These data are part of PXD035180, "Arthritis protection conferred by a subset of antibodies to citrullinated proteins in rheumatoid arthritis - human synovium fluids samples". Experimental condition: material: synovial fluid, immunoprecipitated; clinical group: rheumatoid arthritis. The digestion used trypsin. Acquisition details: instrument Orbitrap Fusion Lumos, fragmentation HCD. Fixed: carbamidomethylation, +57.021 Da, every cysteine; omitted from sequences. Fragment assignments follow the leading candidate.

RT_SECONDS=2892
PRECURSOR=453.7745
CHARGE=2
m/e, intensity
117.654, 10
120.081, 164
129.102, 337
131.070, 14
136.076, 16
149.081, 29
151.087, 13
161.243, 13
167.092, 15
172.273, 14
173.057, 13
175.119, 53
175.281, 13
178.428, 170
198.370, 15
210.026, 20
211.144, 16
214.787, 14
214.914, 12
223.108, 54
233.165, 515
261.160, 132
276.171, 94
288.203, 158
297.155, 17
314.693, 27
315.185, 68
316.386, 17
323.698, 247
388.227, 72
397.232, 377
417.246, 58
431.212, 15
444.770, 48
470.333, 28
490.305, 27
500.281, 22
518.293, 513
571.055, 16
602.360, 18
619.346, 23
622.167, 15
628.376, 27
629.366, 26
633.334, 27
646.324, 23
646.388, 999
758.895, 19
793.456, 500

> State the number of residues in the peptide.
The peptide has 7 residues.

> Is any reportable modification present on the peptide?
The answer is no.

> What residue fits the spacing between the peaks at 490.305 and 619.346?
The gap comes to 129.041. The residue that fits is glutamate (E), residue mass 129.043.

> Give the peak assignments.
646.388 y5, 233.165 a2, 518.293 y4, 793.456 y6, 397.232 y6++, 323.698 y5++, 120.081 F immonium, 288.203 y2, 261.160 b2, 276.171 FK internal, 388.227 y6-H2O++, 315.185 y5-NH3++, 417.246 y3, 175.119 y1, 444.770 parent-H2O++, 628.376 y5-H2O, 314.693 y5-H2O++, 490.305 b4, 629.366 y5-NH3, 619.346 b5, 500.281 y4-H2O

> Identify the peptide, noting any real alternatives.
IFKTELR (confidence 99%)

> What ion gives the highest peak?
It is y5 at m/z 646.388: the last 5 residues (KTELR), charge 1+.